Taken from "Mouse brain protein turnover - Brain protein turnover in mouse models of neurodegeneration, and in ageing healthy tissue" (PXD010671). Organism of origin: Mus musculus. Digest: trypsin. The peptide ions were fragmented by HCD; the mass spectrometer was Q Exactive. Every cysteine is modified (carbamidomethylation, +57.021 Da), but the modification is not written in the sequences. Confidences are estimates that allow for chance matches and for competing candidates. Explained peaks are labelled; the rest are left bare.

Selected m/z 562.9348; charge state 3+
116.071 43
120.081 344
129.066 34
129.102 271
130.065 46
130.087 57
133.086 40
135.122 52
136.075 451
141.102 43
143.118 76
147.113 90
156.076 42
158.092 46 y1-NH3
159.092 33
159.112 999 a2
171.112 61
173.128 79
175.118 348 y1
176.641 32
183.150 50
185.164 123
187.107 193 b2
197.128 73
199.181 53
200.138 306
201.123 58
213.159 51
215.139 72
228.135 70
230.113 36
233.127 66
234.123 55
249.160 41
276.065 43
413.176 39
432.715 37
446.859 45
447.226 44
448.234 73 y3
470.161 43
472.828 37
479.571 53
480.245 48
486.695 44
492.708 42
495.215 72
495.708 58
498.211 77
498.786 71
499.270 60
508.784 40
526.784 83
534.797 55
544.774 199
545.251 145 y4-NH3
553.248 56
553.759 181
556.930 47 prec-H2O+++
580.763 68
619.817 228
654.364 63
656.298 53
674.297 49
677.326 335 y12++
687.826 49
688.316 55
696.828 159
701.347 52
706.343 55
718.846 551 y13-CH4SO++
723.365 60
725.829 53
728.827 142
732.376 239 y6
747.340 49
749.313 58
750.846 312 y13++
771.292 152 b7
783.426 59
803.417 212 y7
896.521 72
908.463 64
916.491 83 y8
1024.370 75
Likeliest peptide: SVM(+15.99)DATQIAGLNCLR with a sodium ion in place of a proton (+21.982 Da) (unlocalised)
Confidence in the match: 0.90
Protein: Heat shock 70 kDa protein 4 (Hspa4, Q61316); Position in protein: 155-169